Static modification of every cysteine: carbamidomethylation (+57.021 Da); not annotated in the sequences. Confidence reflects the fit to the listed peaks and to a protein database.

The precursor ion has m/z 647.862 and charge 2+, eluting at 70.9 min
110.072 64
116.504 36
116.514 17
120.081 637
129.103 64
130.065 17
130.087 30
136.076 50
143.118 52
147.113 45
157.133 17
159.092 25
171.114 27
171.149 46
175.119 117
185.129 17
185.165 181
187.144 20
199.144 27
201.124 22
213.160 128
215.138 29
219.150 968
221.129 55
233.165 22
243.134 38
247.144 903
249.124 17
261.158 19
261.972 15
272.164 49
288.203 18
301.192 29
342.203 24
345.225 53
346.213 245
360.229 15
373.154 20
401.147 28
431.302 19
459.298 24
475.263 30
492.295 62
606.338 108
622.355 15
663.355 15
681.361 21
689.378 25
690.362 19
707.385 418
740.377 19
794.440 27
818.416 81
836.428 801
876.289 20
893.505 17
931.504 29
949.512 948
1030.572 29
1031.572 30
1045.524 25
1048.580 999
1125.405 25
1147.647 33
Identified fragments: 175.119 = y(1), 288.203 = y(2), 345.225 = y(3), 492.295 = y(4), 606.338 = y(5), 707.385 = y(6), 836.428 = y(7), 949.512 = y(8), 475.263 = y(8)^2, 1048.580 = y(9), 1147.647 = y(10), 247.144 = b(2), 346.213 = b(3), 459.298 = b(4), 690.362 = y(6)-NH3, 818.416 = y(7)-H2O, 931.504 = y(8)-H2O, 1030.572 = y(9)-H2O, 219.150 = a(2), 431.302 = a(4), 143.118 = internal GL-CO, 171.114 = internal GL, 171.149 = internal VV-CO, 185.165 = internal VL-CO, 199.144 = internal VV, 213.160 = internal VL, 215.138 = internal LE-CO, 243.134 = internal LE, 342.203 = internal VLE, 120.081 = immonium F, 1031.572 = y(9)-H2O M+1
Candidate: FVVLETNFGLR
How sure: 99%
Lower-ranked matches: -
PTMs: none
Molecular formula: C61H95N15O16
Calculated mass: 1293.7081 Da
Intensity explained: 89%
Taxon: Danio rerio
Precursor neutral mass: 1293.709 Da
Order not shown by the fragments: none

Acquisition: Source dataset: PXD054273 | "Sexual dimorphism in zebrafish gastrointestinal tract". The sample was obtained from Danio rerio. The sample: material: gastrointestinal tract. Proteins were proteolysed with trypsin. The instrument was Q Exactive HF, and the fragmentation method was HCD.